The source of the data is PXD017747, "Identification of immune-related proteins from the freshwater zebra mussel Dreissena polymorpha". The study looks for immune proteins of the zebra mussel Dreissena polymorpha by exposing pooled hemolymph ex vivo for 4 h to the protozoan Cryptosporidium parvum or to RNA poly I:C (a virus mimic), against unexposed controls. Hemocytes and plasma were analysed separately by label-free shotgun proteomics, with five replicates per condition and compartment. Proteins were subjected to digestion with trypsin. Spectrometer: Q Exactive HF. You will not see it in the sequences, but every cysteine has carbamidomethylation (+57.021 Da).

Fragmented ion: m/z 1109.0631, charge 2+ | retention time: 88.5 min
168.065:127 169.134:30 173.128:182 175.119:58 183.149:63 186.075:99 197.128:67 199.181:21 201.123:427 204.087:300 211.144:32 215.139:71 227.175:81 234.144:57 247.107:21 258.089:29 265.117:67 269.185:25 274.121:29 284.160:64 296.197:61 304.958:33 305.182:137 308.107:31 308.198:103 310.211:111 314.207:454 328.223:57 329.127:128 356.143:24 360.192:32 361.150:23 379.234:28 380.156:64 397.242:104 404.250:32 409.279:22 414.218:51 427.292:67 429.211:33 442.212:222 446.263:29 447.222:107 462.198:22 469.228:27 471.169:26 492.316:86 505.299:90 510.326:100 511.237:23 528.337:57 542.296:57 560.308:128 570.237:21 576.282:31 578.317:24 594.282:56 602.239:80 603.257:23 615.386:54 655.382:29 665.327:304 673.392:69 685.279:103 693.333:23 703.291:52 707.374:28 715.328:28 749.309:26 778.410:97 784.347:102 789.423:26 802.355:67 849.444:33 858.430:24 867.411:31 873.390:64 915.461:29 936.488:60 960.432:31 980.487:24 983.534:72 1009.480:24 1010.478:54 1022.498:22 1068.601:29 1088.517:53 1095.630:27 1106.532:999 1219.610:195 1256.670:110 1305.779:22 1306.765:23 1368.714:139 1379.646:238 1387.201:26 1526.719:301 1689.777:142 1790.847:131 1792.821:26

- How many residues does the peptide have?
  Peptide length = 19 residues.

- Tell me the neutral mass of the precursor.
  A neutral mass of 2216.112 Da follows from (m/z − 1.00728) × 2.

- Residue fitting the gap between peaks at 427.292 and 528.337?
  The residue matching the gap of 101.045 is threonine (T), residue mass 101.048.

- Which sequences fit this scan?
  SLLLTYFCLPCAICTVASK
Match confidence: near certain

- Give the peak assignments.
  234.144,y2
305.182,y3
404.250,y4
505.299,y5
665.327,y6
778.410,y7
849.444,y8
1009.480,y9
1106.532,y10
1219.610,y11
1379.646,y12
1526.719,y13
1689.777,y14
201.123,b2
314.207,b3
427.292,b4
528.337,b5
1088.517,y10-H2O
296.197,b3-H2O
409.279,b4-H2O
510.326,b5-H2O
673.392,b6-H2O
980.487,b8-H2O
173.128,a2
183.149,int LP-CO
197.128,int LT-H2O
199.181,int LL-CO
211.144,int LP
215.139,int LT
227.175,int LL
247.107,int TY-H2O
258.089,int PC
265.117,int TY
274.121,int CL
308.107,int FC
310.211,int LLT-H2O
328.223,int LLT
329.127,int PCA
442.212,int LPCA
471.169,int YFC
602.239,int PCAIC
703.291,int PCAICT

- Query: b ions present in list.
  b2, b3, b4 and b5.